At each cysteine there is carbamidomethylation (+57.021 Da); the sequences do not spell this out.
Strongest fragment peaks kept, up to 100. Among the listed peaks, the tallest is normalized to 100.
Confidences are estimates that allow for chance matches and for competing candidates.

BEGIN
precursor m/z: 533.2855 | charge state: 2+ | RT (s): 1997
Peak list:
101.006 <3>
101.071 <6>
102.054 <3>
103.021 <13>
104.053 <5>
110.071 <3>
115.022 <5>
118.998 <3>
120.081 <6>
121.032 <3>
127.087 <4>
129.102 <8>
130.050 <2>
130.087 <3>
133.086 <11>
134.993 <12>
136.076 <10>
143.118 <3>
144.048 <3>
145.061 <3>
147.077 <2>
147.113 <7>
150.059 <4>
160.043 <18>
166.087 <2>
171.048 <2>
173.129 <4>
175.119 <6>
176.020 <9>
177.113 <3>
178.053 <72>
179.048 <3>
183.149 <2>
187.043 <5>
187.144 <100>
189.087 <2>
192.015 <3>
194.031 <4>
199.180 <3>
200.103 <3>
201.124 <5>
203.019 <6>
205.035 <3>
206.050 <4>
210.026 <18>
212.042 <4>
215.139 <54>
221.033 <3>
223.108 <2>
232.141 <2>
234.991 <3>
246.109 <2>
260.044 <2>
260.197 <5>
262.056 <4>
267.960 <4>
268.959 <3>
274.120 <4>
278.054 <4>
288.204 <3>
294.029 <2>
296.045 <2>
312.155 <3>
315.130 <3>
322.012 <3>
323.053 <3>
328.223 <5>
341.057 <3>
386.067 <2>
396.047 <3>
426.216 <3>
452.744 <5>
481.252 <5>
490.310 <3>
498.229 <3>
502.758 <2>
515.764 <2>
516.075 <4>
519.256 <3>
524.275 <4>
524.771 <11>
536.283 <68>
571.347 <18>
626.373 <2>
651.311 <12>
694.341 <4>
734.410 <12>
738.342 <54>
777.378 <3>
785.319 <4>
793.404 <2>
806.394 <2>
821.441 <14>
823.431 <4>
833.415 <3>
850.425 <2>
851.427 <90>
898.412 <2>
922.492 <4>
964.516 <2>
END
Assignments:
* 175.119 = y1
* 536.283 = y4
* 651.311 = y5
* 738.342 = y6
* 851.427 = y7
* 426.216 = y7++
* 964.516 = y8
* 215.139 = b2
* 328.223 = b3
* 519.256 = y4-NH3
* 833.415 = y7-H2O
* 187.144 = a2
* 524.275 = prec-H2O++
* 524.771 = prec-NH3++
* 173.129 = int. LS-CO
* 201.124 = int. LS
* 136.076 = imm(Y)
Candidates, best first:
  TLLSDPTYR (99%)
Modified residues: none
Molecular formula: C47H76N12O16
Calculated mass: 1064.5502 Da
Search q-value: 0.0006
Source protein: Stress-induced-phosphoprotein 1 (STIP1, P31948)
Protein's organism: Homo sapiens
Observed mass: 1064.556 Da
Order not shown by the fragments: P6-Y8

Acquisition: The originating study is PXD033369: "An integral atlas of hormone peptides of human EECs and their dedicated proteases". organism=Homo sapiens. Experimental condition: genotype: PCSK1 and PCSK2 double knockout. Proteolysis: trypsin. Mass spectrometer used: Orbitrap Exploris 480.